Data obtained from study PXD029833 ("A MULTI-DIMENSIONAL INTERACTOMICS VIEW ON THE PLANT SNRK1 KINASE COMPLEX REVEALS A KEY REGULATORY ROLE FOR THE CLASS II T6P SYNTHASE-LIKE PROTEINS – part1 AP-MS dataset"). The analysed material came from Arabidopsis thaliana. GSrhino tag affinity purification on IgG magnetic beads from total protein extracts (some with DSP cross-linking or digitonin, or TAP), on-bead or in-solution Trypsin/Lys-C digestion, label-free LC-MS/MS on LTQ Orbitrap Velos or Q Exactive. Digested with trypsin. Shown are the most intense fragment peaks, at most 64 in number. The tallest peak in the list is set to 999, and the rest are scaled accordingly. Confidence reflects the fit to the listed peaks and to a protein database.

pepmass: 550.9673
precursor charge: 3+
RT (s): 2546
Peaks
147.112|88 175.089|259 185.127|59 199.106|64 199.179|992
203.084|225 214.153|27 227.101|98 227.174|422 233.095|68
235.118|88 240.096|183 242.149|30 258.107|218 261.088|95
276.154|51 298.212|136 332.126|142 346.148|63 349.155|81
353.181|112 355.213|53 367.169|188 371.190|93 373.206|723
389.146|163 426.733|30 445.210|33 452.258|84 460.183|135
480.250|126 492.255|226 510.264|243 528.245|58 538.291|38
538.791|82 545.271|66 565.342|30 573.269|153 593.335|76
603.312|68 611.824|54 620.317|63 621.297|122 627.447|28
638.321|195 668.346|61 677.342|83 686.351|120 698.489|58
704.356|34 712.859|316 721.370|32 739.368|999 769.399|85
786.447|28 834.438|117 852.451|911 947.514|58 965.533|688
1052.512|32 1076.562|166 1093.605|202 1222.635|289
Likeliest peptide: LLAMEQLLTQHPEK (high)
Formula: C73H123N19O22S; Precursor mass error: -0.6 ppm; Backbone bonds with an ion: 12 of 13; Protein: Alpha,alpha-trehalose-phosphate synthase [UDP-forming] 5 (TPS5, O23617); Protein's organism: Arabidopsis thaliana; Precursor neutral mass: 1649.880 Da; Order not shown by the fragments: E5-Q6
Peak labels: 147.112 (y1), 276.154 (y2), 373.206 (y3), 510.264 (y4), 638.321 (y5), 739.368 (y6), 852.451 (y7), 426.733 (y7^2+), 965.533 (y8), 1222.635 (y10), 611.824 (y10^2+), 677.342 (y11^2+), 712.859 (y12^2+), 769.399 (y13^2+), 227.174 (b2), 298.212 (b3), 686.351 (b6), 492.255 (y4-18), 620.317 (y5-18), 621.297 (y5-17), 834.438 (y7-18), 1076.562 (y9-17), 538.291 (y9-18^2+), 538.791 (y9-17^2+), 603.312 (y10-17^2+), 668.346 (b6-18), 199.179 (a2), 175.089 (int. AM-28), 185.127 (int. LA), 199.106 (int. PE-28), 203.084 (int. AM), 214.153 (int. QL-28), 227.101 (int. PE), 233.095 (int. ME-28), 235.118 (int. HP), 240.096 (int. EQ-18), 242.149 (int. QL), 258.107 (int. EQ), 261.088 (int. ME), 332.126 (int. AME), 353.181 (int. EQL-18), 367.169 (int. TQH), 371.190 (int. EQL), 389.146 (int. MEQ), 445.210 (int. LAME), 460.183 (int. AMEQ)